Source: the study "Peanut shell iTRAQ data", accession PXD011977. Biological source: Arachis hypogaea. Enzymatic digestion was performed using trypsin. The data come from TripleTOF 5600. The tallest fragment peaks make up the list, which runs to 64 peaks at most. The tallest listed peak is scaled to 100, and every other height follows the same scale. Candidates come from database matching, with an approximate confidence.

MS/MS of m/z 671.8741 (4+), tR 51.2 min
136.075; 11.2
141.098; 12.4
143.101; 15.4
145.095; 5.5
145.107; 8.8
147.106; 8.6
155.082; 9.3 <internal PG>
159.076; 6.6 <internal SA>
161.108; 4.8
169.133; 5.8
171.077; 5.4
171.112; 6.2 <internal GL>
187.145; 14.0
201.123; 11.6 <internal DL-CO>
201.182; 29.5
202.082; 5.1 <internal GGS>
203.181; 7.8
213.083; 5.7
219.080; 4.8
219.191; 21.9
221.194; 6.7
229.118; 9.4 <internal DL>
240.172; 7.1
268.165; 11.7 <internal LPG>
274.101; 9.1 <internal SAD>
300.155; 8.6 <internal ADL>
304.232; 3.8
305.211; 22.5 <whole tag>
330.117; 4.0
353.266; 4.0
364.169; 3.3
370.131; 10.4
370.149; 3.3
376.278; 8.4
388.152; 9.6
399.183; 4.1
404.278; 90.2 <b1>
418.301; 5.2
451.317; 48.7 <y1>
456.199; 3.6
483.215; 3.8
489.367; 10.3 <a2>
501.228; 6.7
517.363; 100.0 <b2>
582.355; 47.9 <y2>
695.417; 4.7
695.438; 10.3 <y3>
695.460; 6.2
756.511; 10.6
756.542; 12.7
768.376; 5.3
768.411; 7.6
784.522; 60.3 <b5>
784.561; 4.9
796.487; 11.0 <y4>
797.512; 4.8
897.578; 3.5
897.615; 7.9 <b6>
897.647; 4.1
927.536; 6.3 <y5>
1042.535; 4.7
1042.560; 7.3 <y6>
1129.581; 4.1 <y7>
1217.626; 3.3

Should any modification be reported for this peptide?
Yes, an iTRAQ 8-plex tag on the N-terminus, deamidation on N16 and an iTRAQ 8-plex tag on K21.

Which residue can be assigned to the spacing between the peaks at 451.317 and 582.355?
The gap is 131.038, which matches methionine (M), residue mass 131.040.

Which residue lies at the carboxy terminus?
K, lysine.

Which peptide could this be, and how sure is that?
1. (+304.21)-VLPGLLGGSADLASSN(+0.98)MTLMK(+304.21), 95%

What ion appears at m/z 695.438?
Peak m/z 695.438 -> y3: the last 3 residues (LMK), charge 1+.